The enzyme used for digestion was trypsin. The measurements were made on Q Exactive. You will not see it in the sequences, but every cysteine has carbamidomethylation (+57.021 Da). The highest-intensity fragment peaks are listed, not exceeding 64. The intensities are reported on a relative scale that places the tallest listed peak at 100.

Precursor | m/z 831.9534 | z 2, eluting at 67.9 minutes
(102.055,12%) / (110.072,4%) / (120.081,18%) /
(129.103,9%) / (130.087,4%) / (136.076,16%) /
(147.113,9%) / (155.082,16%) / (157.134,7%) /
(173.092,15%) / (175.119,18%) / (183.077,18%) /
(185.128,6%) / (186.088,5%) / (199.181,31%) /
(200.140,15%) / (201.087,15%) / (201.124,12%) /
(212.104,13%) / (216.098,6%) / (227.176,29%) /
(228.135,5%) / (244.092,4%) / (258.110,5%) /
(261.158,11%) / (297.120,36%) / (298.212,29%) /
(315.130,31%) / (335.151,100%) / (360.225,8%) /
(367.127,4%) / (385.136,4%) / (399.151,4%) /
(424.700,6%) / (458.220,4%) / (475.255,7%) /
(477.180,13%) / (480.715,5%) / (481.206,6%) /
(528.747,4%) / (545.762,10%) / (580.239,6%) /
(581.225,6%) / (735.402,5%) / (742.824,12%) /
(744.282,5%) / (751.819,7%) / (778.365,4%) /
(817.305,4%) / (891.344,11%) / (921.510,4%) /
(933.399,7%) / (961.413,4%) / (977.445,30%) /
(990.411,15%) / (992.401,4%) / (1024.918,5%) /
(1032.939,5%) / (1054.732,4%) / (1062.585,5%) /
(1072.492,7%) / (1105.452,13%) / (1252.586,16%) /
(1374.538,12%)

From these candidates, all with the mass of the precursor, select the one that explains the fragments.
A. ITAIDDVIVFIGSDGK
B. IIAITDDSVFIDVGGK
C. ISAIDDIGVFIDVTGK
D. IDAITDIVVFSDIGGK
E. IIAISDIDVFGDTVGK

B, IIAITDDSVFIDVGGK.

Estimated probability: 0.99
Fragment matches:
a2 199.181
b3 298.212
b2 227.176
Imm-F 120.081
y12 1252.586
y3 261.158
y1-H2O 129.103
y1 147.113
y4 360.225
y5 475.255
y7 735.402
y5-NH3 458.220
y1-NH3 130.087
y9 921.510